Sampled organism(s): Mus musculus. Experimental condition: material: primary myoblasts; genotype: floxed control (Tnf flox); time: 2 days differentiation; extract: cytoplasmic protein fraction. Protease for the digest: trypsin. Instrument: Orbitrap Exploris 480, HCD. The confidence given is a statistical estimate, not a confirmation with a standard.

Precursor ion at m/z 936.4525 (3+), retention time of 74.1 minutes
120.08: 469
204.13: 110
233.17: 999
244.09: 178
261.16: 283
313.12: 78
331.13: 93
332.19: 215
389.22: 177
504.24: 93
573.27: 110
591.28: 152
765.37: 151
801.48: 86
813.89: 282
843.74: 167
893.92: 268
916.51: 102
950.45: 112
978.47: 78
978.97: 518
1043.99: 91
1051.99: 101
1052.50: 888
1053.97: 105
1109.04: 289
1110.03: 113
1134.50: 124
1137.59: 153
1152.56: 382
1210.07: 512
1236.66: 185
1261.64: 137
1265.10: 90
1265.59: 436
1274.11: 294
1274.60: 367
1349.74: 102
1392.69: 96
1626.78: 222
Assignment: FIQDSIFGLC[Carbamidomethyl]PHMTEDN[Deamidated]KDLIQGK
Match confidence: 0.98
Modifications: carbamidomethylation on C10 and deamidation on N17; Molecular formula: C123H191N31O40S2; Precursor mass error: +1.8 ppm; Bond coverage: 16 of 23; Precursor neutral mass: 2806.336 Da; Order not fixed by the main ion series: F1-I2, T14-D16, K18-I21, G23-K24
Fragment ions:
m/z 233.17: a2
m/z 1052.50: y18^2
m/z 978.97: y17^2
m/z 1210.07: y21^2
m/z 120.08: imm F
m/z 1265.59: y22-17^2
m/z 1152.56: y20^2
m/z 1274.11: y22^2
m/z 1109.04: y19^2
m/z 261.16: b2
m/z 813.89: y14^2
m/z 893.92: y15^2
m/z 1626.78: y14
m/z 332.19: y3
m/z 244.09: internal QD
m/z 389.22: b3
m/z 591.28: b5
m/z 765.37: y13^2
m/z 1261.64: y11
m/z 950.45: y16^2
m/z 204.13: y2
m/z 573.27: b5-18
m/z 916.51: y8
m/z 1392.69: y12
m/z 331.13: internal QDS
m/z 504.24: b4
m/z 1043.99: y18-17^2
m/z 1265.10: y22-18^2
m/z 801.48: y7
m/z 313.12: internal QDS-18